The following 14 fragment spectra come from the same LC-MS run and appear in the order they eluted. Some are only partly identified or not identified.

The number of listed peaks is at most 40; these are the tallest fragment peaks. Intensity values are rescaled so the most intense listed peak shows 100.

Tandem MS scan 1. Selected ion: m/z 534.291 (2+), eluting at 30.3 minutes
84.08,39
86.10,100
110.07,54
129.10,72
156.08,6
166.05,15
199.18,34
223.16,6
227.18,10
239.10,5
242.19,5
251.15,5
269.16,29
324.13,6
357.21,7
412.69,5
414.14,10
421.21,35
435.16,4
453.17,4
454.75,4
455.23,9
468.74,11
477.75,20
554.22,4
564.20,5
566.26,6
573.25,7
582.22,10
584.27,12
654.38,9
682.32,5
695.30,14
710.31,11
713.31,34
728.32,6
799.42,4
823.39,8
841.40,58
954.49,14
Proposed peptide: ILKEEGEHI
Chance of being right: 99%
Competing matches: none found
Formula: C47H78N12O16
Bond coverage: 7 of 8
Protein match: Nuclear pore complex protein Nup88 (NUP88, Q99567)
Peaks accounted for:
* 269.16 = y2
* 455.23 = y4
* 584.27 = y5
* 713.31 = y6
* 841.40 = y7
* 421.21 = y7^2+
* 954.49 = y8
* 477.75 = y8^2+
* 227.18 = b2
* 799.42 = b7
* 468.74 = b8^2+
* 251.15 = y2-18
* 566.26 = y5-18
* 695.30 = y6-18
* 823.39 = y7-18
* 412.69 = y7-17^2+
* 199.18 = a2
* 242.19 = internal LK
* 324.13 = internal GEH
* 453.17 = internal EGEH
* 84.08 = Imm-K-17
* 86.10 = Imm-L/I
* 110.07 = Imm-H

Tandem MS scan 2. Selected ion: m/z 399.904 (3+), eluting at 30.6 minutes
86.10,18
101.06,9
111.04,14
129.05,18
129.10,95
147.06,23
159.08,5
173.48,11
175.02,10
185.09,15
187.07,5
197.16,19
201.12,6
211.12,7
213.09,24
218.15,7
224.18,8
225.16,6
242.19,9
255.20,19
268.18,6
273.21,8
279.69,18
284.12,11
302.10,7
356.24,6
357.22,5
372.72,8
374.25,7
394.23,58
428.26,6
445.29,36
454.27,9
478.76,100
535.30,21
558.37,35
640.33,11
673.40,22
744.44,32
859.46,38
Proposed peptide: KLPDADLARKA
Chance of being right: 99%
Competing matches: none found
Formula: C52H92N16O16
Bond coverage: 9 of 10
Protein match: Nuclear receptor coactivator 7 (NCOA7, Q8NI08)
Peaks accounted for:
* 218.15 = y2
* 374.25 = y3
* 445.29 = y4
* 558.37 = y5
* 279.69 = y5^2+
* 673.40 = y6
* 744.44 = y7
* 372.72 = y7^2+
* 859.46 = y8
* 478.76 = y9^2+
* 535.30 = y10^2+
* 242.19 = b2
* 454.27 = b4
* 640.33 = b6
* 201.12 = y2-17
* 356.24 = y3-18
* 357.22 = y3-17
* 428.26 = y4-17
* 224.18 = b2-18
* 225.16 = b2-17
* 394.23 = prec-17^3+
* 159.08 = internal DA-28
* 185.09 = internal PD-28
* 187.07 = internal DA
* 213.09 = internal PD
* 284.12 = internal PDA
* 302.10 = internal DAD
* 86.10 = Imm-L/I

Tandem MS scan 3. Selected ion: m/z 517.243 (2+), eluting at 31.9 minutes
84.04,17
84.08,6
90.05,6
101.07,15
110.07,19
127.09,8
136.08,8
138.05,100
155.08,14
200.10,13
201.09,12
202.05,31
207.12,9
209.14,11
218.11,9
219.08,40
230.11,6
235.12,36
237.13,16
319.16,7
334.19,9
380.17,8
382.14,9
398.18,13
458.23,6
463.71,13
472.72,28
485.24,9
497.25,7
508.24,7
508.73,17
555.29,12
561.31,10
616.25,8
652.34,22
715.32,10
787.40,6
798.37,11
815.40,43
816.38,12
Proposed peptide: AM(+15.99)YPHVTQA
Chance of being right: 99%
Competing matches: none found
Formula: C45H68N12O14S
Bond coverage: 7 of 8
Protein match: Mitochondrial Rho GTPase 1 (RHOT1, Q8IXI2)
Peaks accounted for:
* 90.05 = y1
* 218.11 = y2
* 319.16 = y3
* 555.29 = y5
* 652.34 = y6
* 815.40 = y7
* 219.08 = b2
* 382.14 = b3
* 616.25 = b5
* 715.32 = b6
* 472.72 = b8^2+
* 200.10 = y2-18
* 201.09 = y2-17
* 155.08 = b2-64
* 463.71 = b8-18^2+
* 485.24 = prec-64^2+
* 508.24 = prec-18^2+
* 508.73 = prec-17^2+
* 207.12 = internal PH-28
* 209.14 = internal HV-28
* 230.11 = internal TQ
* 235.12 = internal PH
* 237.13 = internal HV
* 334.19 = internal PHV
* 398.18 = internal YPH
* 497.25 = internal YPHV
* 84.04 = Imm-Q-17
* 101.07 = Imm-Q
* 110.07 = Imm-H
* 136.08 = Imm-Y

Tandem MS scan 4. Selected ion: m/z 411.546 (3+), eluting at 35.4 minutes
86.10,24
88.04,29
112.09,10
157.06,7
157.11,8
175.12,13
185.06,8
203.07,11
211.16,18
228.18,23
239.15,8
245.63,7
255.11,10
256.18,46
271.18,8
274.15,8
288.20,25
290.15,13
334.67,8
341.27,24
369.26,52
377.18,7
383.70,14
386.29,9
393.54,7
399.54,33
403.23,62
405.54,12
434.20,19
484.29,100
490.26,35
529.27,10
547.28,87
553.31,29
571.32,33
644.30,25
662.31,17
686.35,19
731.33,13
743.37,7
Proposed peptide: RVLDSDGSDRL
Chance of being right: 99%
Competing matches: none found
Formula: C49H85N17O20
Bond coverage: 8 of 10
Protein match: BAR/IMD domain-containing adapter protein 2 (BAIAP2, Q9UQB8)
Peaks accounted for:
* 288.20 = y2
* 403.23 = y3
* 490.26 = y4
* 245.63 = y4^2+
* 547.28 = y5
* 274.15 = y5^2+
* 662.31 = y6
* 256.18 = b2
* 369.26 = b3
* 484.29 = b4
* 571.32 = b5
* 686.35 = b6
* 743.37 = b7
* 271.18 = y2-17
* 529.27 = y5-18
* 644.30 = y6-18
* 731.33 = y7-18
* 239.15 = b2-17
* 553.31 = b5-18
* 334.67 = b6-18^2+
* 228.18 = a2
* 341.27 = a3
* 405.54 = prec-18^3+
* 185.06 = internal DS-18
* 203.07 = internal DS
* 86.10 = Imm-L/I
* 88.04 = Imm-D
* 112.09 = Imm-R-17

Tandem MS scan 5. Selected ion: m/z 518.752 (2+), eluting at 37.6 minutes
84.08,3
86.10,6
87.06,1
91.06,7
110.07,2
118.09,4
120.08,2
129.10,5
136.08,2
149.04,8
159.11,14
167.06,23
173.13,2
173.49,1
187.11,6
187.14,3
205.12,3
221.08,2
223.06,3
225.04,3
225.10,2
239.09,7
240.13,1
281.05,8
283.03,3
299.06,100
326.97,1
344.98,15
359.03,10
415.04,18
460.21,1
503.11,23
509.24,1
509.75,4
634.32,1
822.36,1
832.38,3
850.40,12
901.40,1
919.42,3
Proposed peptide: TLSHYTESV
Chance of being right: 90%
Competing matches: none found
Formula: C45H69N11O17
Bond coverage: 3 of 8
Protein match: TSC22 domain family protein 1 (TSC22D1, Q15714)
Peaks accounted for:
* 118.09 = y1
* 205.12 = y2
* 822.36 = y7
* 832.38 = b7
* 919.42 = b8
* 460.21 = b8^2+
* 187.11 = y2-18
* 901.40 = b8-18
* 187.14 = a2
* 509.75 = prec-18^2+
* 86.10 = Imm-L/I
* 110.07 = Imm-H
* 136.08 = Imm-Y

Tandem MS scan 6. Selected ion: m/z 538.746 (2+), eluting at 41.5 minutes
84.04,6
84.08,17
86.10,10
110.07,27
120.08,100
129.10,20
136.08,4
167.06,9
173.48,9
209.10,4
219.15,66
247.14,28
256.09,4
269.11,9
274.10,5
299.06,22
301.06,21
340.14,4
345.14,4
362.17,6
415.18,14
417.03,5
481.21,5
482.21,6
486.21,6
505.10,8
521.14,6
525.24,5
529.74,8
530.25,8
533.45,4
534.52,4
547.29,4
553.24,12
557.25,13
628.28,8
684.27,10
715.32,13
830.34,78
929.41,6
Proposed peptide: FVDSAAAHMGA
Chance of being right: 99%
Competing matches: none found
Formula: C46H69N13O15S
Bond coverage: 7 of 10
Protein match: Zinc finger protein ZIC 2 (ZIC2, O95409)
Peaks accounted for:
* 415.18 = y4
* 486.21 = y5
* 557.25 = y6
* 628.28 = y7
* 715.32 = y8
* 830.34 = y9
* 929.41 = y10
* 247.14 = b2
* 362.17 = b3
* 219.15 = a2
* 529.74 = prec-18^2+
* 209.10 = internal AH
* 256.09 = internal DSA-18
* 269.11 = internal HM
* 274.10 = internal DSA
* 340.14 = internal AHM
* 345.14 = internal DSAA
* 110.07 = Imm-H
* 120.08 = Imm-F

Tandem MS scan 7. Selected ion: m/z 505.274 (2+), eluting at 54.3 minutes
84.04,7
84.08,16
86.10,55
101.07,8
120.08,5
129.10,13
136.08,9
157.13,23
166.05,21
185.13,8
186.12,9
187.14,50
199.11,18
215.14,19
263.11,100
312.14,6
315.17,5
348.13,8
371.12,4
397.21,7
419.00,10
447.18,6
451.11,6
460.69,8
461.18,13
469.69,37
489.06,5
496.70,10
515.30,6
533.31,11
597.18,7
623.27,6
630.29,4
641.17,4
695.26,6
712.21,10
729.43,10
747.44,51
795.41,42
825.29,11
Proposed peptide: TLGKFTVPM(+15.99)
Chance of being right: 90%
Competing matches: none found
Formula: C46H76N10O13S
Bond coverage: 3 of 8
Protein match: X-ray repair cross-complementing protein 6 (XRCC6, P12956)
Peaks accounted for:
* 166.05 = y1
* 263.11 = y2
* 795.41 = y7
* 215.14 = b2
* 747.44 = b7
* 199.11 = y2-64
* 729.43 = b7-18
* 187.14 = a2
* 186.12 = internal GK
* 84.08 = Imm-K-17
* 86.10 = Imm-L/I
* 120.08 = Imm-F

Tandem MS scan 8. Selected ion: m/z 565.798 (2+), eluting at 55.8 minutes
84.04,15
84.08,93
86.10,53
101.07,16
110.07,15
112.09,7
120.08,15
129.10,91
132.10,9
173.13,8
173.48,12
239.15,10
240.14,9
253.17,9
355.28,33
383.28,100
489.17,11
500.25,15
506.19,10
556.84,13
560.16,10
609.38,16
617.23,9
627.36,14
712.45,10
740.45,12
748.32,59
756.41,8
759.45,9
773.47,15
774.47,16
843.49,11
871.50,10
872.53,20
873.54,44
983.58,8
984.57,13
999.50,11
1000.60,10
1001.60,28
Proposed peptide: RLIPEM(+15.99)DQI
Chance of being right: 99%
Competing matches: none found
Formula: C48H83N13O16S
Bond coverage: 4 of 8
Protein match: Hypoxia up-regulated protein 1 (HYOU1, Q9Y4L1)
Peaks accounted for:
* 132.10 = y1
* 748.32 = y6
* 383.28 = b3
* 609.38 = b5
* 756.41 = b6
* 999.50 = b8
* 500.25 = b8^2+
* 253.17 = b2-17
* 355.28 = a3
* 489.17 = internal PEM(+15.99)D
* 617.23 = internal PEM(+15.99)DQ
* 84.04 = Imm-E-18
* 86.10 = Imm-L/I
* 101.07 = Imm-Q
* 112.09 = Imm-R-17

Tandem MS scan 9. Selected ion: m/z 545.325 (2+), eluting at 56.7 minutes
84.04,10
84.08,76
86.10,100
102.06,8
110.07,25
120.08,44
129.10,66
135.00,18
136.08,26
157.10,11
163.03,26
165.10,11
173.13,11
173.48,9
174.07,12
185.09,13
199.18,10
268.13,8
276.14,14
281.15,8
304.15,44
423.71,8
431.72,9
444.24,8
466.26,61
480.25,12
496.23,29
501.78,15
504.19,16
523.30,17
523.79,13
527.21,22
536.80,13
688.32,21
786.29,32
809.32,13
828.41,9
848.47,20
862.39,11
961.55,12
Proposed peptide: KLQELFGRV
Chance of being right: 80%
Competing matches: none of these (20%)
Peaks accounted for:
* 848.47 = y7
* 961.55 = y8
* 84.04 = Imm-E-18
* 84.08 = Imm-K-17
* 86.10 = Imm-L/I
* 102.06 = Imm-E
* 120.08 = Imm-F

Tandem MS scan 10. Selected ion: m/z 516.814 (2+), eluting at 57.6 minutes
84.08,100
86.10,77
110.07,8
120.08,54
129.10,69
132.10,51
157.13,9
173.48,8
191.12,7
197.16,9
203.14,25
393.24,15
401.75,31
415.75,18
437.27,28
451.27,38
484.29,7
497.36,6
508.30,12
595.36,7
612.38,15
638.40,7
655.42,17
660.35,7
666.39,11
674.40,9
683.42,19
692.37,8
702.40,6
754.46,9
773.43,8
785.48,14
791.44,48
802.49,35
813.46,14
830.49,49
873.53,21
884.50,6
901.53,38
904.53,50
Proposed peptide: KLVRDAFAL
Chance of being right: 99%
Competing matches: none found
Formula: C48H81N13O12
Bond coverage: 8 of 8
Protein match: 26S proteasome regulatory subunit 6A (PSMC3, P17980)
Peaks accounted for:
* 132.10 = y1
* 203.14 = y2
* 692.37 = y6
* 791.44 = y7
* 904.53 = y8
* 497.36 = b4
* 612.38 = b5
* 683.42 = b6
* 830.49 = b7
* 415.75 = b7^2+
* 901.53 = b8
* 451.27 = b8^2+
* 773.43 = y7-18
* 595.36 = b5-17
* 666.39 = b6-17
* 813.46 = b7-17
* 884.50 = b8-17
* 655.42 = a6
* 802.49 = a7
* 873.53 = a8
* 508.30 = prec-17^2+
* 484.29 = internal LVRD
* 84.08 = Imm-K-17
* 86.10 = Imm-L/I
* 120.08 = Imm-F

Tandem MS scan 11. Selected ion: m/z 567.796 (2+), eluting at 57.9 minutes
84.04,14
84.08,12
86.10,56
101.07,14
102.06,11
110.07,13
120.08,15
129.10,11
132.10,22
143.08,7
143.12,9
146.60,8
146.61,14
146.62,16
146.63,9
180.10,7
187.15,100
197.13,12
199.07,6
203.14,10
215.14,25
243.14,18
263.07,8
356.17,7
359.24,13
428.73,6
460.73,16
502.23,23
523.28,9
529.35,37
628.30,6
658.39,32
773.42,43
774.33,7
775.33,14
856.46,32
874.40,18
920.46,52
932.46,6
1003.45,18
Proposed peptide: TLM(+15.99)DEGLRLA
Chance of being right: 99%
Competing matches: none found
Formula: C47H83N13O17S
Bond coverage: 7 of 9
Protein match: NGFI-A-binding protein 2 (NAB2, Q15742)
Peaks accounted for:
* 203.14 = y2
* 359.24 = y3
* 529.35 = y5
* 658.39 = y6
* 773.42 = y7
* 920.46 = y8
* 460.73 = y8^2+
* 215.14 = b2
* 932.46 = b8
* 523.28 = b9^2+
* 856.46 = y8-64
* 428.73 = y8-64^2+
* 197.13 = b2-18
* 187.15 = a2
* 263.07 = internal M(+15.99)D
* 84.04 = Imm-E-18
* 86.10 = Imm-L/I
* 102.06 = Imm-E

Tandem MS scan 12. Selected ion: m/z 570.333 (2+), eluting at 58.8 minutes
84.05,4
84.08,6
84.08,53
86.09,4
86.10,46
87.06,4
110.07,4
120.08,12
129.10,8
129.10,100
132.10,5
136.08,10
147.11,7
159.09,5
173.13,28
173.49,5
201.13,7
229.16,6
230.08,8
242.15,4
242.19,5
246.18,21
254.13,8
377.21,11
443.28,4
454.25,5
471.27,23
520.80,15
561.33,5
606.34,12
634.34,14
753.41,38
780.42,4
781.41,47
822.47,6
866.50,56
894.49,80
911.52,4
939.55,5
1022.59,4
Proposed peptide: SLNRYFIKV
Chance of being right: 99%
Competing matches: none found
Formula: C54H86N14O13
Bond coverage: 6 of 8
Peaks accounted for:
* 246.18 = y2
* 939.55 = y7
* 201.13 = b2
* 471.27 = b4
* 634.34 = b5
* 781.41 = b6
* 894.49 = b7
* 1022.59 = b8
* 229.16 = y2-17
* 454.25 = b4-17
* 173.13 = a2
* 443.28 = a4
* 606.34 = a5
* 753.41 = a6
* 866.50 = a7
* 561.33 = prec-18^2+
* 242.19 = internal IK
* 84.08 = Imm-K-17
* 86.10 = Imm-L/I
* 87.06 = Imm-N
* 120.08 = Imm-F
* 136.08 = Imm-Y

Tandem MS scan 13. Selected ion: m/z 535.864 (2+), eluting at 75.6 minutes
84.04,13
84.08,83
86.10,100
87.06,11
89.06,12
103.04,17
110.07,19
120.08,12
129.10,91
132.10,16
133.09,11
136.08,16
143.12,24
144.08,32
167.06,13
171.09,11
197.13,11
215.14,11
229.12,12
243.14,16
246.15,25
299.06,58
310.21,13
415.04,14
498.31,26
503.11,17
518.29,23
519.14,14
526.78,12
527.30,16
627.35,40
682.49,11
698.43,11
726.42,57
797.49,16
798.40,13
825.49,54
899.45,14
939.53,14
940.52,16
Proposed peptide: KLLTLIKEL
Chance of being right: 85%
Competing matches: none of these (15%)
Formula: C51H95N11O13
Bond coverage: 2 of 8
Protein match: DNA mismatch repair protein Msh6 (MSH6, P52701)
Peaks accounted for:
* 132.10 = y1
* 682.49 = b6
* 243.14 = y2-18
* 84.04 = Imm-E-18
* 84.08 = Imm-K-17
* 86.10 = Imm-L/I

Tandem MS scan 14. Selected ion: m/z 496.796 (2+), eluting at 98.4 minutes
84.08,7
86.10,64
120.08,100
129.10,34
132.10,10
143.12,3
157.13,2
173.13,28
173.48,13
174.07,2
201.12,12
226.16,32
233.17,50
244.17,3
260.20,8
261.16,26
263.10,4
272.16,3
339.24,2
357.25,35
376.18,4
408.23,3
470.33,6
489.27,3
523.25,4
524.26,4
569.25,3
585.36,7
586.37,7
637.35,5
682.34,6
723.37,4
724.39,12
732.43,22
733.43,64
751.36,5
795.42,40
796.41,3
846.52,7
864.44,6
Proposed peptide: FLFDIPKI
Chance of being right: 99%
Competing matches: none found
Formula: C51H77N9O11
Bond coverage: 6 of 7
Protein match: Activating signal cointegrator 1 complex subunit 2 (ASCC2, Q9H1I8)
Peaks accounted for:
* 132.10 = y1
* 260.20 = y2
* 357.25 = y3
* 470.33 = y4
* 585.36 = y5
* 732.43 = y6
* 261.16 = b2
* 408.23 = b3
* 523.25 = b4
* 339.24 = y3-18
* 233.17 = a2
* 226.16 = internal PK
* 263.10 = internal FD
* 489.27 = internal LFDI
* 84.08 = Imm-K-17
* 86.10 = Imm-L/I
* 120.08 = Imm-F

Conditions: The sample derives from Homo sapiens. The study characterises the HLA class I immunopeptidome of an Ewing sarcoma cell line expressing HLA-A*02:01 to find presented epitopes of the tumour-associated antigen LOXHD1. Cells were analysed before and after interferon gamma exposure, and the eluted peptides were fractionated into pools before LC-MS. Experimental condition: run type: fraction series; strain: SK-N-MC expressing HLA-A*02:01; material: cells; health: Ewing sarcoma; treatment: interferon gamma; dose: 100 IU/mL; time: 24 h; extract: HLA class I peptides (bb7.2 immunoprecipitation); fraction: 3. The workflow contained no protease digestion step. Acquisition details: instrument Orbitrap Fusion, fragmentation HCD.